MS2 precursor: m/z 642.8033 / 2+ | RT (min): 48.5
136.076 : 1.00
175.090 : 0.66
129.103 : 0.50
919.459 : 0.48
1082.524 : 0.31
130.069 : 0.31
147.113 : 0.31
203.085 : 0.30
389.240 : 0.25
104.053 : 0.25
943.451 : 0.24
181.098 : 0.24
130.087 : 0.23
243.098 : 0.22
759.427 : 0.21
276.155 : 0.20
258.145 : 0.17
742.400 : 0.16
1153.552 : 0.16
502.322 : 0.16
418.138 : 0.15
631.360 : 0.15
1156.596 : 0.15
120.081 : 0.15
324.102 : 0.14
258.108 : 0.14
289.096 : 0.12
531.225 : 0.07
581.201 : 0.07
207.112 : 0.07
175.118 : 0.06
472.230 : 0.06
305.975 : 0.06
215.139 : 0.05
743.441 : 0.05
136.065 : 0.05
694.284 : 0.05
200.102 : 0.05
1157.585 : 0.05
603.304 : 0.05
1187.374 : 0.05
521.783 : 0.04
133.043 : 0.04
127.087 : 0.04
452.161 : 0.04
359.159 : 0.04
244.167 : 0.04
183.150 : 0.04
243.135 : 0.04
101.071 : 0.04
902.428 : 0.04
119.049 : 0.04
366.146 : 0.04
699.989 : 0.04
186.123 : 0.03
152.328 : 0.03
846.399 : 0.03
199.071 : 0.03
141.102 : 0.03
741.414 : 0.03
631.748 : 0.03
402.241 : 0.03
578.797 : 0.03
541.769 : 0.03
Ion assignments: 147.113 y1, 276.155 y2, 389.240 y3, 502.322 y4, 631.360 y5, 759.427 y6, 919.459 y7, 1082.524 y8, 541.769 y8(2+), 1153.552 y9, 203.085 b2, 366.146 b3, 129.103 y1-18, 130.087 y1-17, 258.145 y2-18, 741.414 y6-18, 742.400 y6-17, 902.428 y7-17, 175.090 a2, 215.139 internal-EI-28, 243.135 internal-EI, 258.108 internal-QE, 289.096 internal-C(+57.02)Q, 324.102 internal-YC(+57.02), 418.138 internal-C(+57.02)QE, 452.161 internal-YC(+57.02)Q, 531.225 internal-C(+57.02)QEI, 581.201 internal-YC(+57.02)QE, 101.071 imm. Q, 104.053 imm. M, 133.043 imm. C(cam), 136.076 imm. Y
ID: MAYC(+57.02)QEILEK (very high)
Mods: carbamidomethylation on C4; Elemental formula: C55H89N13O18S2; Calculated mass: 1283.5890 Da; Error: +2.4 ppm; Backbone bonds with an ion: 9 of 9; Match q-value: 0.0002; Order not fixed by the main ion series: none

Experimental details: Sample species: Clostridioides difficile 630. Conditions of this sample: strain: 630; material: spores; extract: total spore proteins, urea 8 M. Proteins were cut into peptides with trypsin. Measured on Q Exactive HF (HCD).